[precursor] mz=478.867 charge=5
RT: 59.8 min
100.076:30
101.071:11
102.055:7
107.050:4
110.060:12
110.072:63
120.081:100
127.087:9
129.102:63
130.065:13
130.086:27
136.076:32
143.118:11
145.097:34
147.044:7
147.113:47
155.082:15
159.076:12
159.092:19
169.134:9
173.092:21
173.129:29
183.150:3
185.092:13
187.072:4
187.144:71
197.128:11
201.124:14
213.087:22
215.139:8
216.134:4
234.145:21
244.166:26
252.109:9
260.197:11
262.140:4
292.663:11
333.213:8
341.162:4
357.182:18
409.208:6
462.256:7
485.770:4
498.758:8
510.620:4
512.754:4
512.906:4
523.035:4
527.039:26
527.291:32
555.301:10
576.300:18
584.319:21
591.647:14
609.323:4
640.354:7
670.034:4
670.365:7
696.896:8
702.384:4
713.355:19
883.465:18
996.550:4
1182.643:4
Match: ATLPDADKERLAILGIHNEVSK - confident
Modifications: none | Calculated mass: 2389.2965 Da | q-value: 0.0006 | Precursor neutral mass: 2389.299 Da | Order taken from the database: A1-T2, D5-I13, G15-I16
Annotated peaks: 102.055 is immonium E | 110.072 is immonium H | 129.102 is y(1)-H2O | 130.086 is y(1)-NH3 | 145.097 is a(2) | 147.113 is y(1) | 155.082 is b(2)-H2O | 173.092 is b(2) | 216.134 is y(2)-H2O | 234.145 is y(2) | 333.213 is y(3) | 357.182 is y(6)++ | 462.256 is y(4) | 576.300 is y(5) | 670.034 is y(18)+++ | 670.365 is y(18)+++ M+1 | 702.384 is y(19)+++ | 713.355 is y(6) | 883.465 is y(8) | 996.550 is y(9)

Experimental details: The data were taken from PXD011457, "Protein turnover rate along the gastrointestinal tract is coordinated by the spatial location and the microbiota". organism=Mus musculus. Conditions of this sample: fraction: SAX fraction pH 3. Proteins were cut into peptides with trypsin. The method of fragmentation was HCD.